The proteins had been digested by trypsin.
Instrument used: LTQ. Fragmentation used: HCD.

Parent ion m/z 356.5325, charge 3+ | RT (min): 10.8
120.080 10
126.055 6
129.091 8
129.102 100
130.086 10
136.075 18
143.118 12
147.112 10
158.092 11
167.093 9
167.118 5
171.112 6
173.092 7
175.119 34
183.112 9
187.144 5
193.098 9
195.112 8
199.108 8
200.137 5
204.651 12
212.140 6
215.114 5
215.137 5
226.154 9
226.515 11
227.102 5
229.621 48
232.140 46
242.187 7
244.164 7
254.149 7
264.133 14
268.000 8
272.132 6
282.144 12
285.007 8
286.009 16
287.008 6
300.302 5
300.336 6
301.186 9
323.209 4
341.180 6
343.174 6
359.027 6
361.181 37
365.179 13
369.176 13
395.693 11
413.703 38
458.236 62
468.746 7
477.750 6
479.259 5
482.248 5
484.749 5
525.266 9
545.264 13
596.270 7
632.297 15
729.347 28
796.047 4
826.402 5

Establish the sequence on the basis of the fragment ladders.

The neutral mass is 1066.576 Da for the 3+ precursor at m/z 356.5325.

The y-ion series, read from the C-terminus, with a start of 19.018 (water plus a proton):
y1 175.119: +156.101 = R
y2 232.140: +57.021 = G
y3 361.181: +129.041 = E
y4 458.236: +97.055 = P
y5 545.264: +87.028 = S
y6 632.297: +87.033 = S
y7 729.347: +97.050 = P
y8 826.402: +97.055 = P
Subtract the last y ion from the whole peptide (MH+): 241.18 = a mass that would fit K + L/I

Together the steps give [241.18 Da]PPSSPEGR, with each open stretch written as its mass.

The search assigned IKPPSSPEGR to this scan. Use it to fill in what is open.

Gap 241.18 -> IK (241.179)
Total: 1066.577 Da calculated, 1066.576 Da from the precursor.

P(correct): 0.99
Fragment assignments:
y1-NH3	158.092
internal-PP-CO	167.118
y1	175.119
internal-PP	195.112
internal-PE-CO	199.108
y2-NH3	215.114
internal-KP	226.154
internal-PE	227.102
y4++	229.621
y2	232.140
b2	242.187
y5-H2O++	264.133
internal-PPS	282.144
internal-KPP	323.209
y3-H2O	343.174
y3	361.181
y7++	365.179
internal-PPSS	369.176
y8++	413.703
y4	458.236
y9-H2O++	468.746
y9++	477.750
y5	545.264
y6	632.297
y7	729.347
y8	826.402